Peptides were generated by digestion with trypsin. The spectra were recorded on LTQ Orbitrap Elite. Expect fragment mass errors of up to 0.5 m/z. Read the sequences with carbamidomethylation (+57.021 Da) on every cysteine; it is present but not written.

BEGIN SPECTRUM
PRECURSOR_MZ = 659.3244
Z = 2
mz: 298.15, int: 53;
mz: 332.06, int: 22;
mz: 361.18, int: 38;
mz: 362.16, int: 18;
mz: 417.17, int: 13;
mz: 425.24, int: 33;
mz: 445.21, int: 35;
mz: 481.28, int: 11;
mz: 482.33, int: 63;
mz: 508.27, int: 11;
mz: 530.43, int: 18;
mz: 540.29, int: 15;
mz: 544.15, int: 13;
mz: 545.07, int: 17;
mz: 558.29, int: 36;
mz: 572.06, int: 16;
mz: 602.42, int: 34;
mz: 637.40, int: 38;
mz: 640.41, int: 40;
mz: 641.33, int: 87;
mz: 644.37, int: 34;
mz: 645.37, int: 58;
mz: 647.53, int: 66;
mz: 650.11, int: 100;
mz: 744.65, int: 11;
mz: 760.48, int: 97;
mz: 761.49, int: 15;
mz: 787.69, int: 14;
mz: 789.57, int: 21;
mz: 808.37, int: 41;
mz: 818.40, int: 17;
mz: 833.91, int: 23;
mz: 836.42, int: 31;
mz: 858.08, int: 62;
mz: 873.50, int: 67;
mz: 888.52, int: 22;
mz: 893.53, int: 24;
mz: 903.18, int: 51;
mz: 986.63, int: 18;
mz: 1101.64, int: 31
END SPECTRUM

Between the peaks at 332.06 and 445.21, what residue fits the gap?
Here the gap is 113.15, a match for leucine or isoleucine (L/I) with its residue mass of 113.08.

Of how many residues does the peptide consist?
A total of 11 residues.

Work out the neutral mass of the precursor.
With 1.00728 as the proton mass, (m/z − 1.00728) × 2 = 1316.634 Da.

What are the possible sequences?
SEDLLDYGPFR[Label:13C(6)], confident

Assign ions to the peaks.
b3 at 332.06 | a4 at 417.17 | y3 at 425.24 | b4 at 445.21 | y4 at 482.33 | b5-18 at 540.29 | b5 at 558.29 | y5 at 645.37 | prec-18^2 at 650.11 | y6 at 760.48 | y6 isotope at 761.49 | b7-18 at 818.40 | b7 at 836.42 | y7 at 873.50 | b8 at 893.53 | y8 at 986.63 | y9 at 1101.64

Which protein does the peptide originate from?
Dolichyl-diphosphooligosaccharide--protein glycosyltransferase subunit 1 (RPN1, P04843), residues 194 to 204.

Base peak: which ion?
Peak m/z 650.11 -> prec-18^2: the whole peptide after loss of water.

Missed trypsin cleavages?
No.

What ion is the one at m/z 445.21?
The identity of the m/z 445.21 peak is b4: the first 4 residues (SEDL), charge 1+.